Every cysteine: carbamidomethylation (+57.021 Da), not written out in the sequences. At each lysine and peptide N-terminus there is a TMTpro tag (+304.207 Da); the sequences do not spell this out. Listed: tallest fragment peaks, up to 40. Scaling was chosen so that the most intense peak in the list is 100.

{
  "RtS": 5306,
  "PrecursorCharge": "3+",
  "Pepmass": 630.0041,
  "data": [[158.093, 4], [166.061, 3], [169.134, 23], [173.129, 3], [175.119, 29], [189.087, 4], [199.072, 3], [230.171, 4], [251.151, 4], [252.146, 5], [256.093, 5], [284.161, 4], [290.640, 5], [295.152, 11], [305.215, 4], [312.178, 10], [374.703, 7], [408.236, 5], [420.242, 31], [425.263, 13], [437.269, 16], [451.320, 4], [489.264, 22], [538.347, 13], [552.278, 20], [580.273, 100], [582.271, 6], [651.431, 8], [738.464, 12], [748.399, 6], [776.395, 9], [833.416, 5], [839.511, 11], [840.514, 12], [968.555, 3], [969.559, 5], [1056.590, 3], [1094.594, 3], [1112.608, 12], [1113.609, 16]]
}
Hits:
1. DCPVGSETSLIIHR	very strong
Modifications: only the fixed ones
Theoretical neutral mass: 1886.9845 Da
Precursor mass error: +3.2 ppm
Backbone bonds with an ion: 12 of 13
Species: Rattus norvegicus
Residues whose order the peaks leave open: P3-V4
Matched peaks: 158.093 is y1-NH3+; 175.119 is y1+; 189.087 is internal TS; 251.151 is internal IH; 295.152 is y2-NH3+; 305.215 is whole tag; 312.178 is y2+; 408.236 is y3-NH3+; 420.242 is b1+; 425.263 is y3+; 538.347 is y4+; 552.278 is a2+; 580.273 is b2+; 651.431 is y5+; 738.464 is y6+; 748.399 is a4+; 776.395 is b4+; 833.416 is b5+; 839.511 is y7+; 840.514 is y7+ M+1; 968.555 is y8+; 1094.594 is y10-H2O+; 1112.608 is y10+; 1113.609 is y10+ M+1

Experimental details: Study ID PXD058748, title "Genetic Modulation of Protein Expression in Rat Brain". The sample material stems from Rattus norvegicus. Experimental condition: material: whole brain. Cleavage enzyme: trypsin. The fragmentation method was HCD, and the measurements were made on Orbitrap Fusion.